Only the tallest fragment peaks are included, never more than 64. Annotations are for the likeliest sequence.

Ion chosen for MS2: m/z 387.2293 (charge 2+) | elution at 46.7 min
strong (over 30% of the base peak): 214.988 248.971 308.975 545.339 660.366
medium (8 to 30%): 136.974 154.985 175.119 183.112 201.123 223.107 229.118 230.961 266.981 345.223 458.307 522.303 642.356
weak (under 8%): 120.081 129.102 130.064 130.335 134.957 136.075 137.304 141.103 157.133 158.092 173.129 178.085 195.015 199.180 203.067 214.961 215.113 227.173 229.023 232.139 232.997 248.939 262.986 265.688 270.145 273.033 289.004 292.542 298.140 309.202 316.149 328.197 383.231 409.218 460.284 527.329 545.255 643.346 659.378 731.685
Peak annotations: y1-NH3 = 158.092; y1 = 175.119; int(LL-CO) = 199.180; a2 = 201.123; int(DS) = 203.067; y2-NH3 = 215.113; int(LL) = 227.173; b2 = 229.118; y2 = 232.139; b3-H2O = 298.140; b3 = 316.149; y3-NH3 = 328.197; y3 = 345.223; y4 = 458.307; y5-H2O = 527.329; y5 = 545.339; y6-H2O = 642.356; y6-NH3 = 643.346; y6 = 660.366
Proposed sequence: IDSLLGR (confidence 0.50); LDSIIGR (confidence 0.50)
These differ only by I and L, which have the same mass.
Precursor neutral mass: 772.444 Da

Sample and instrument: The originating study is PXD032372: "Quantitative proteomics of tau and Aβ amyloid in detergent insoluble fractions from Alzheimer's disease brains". Material from Homo sapiens was analysed. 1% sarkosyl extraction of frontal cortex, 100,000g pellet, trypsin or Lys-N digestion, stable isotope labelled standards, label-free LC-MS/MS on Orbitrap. Recorded for this sample: material: frontal cortex; clinical group: Alzheimer's disease. For digestion, trypsin was used. These are HCD spectra acquired on Orbitrap Eclipse.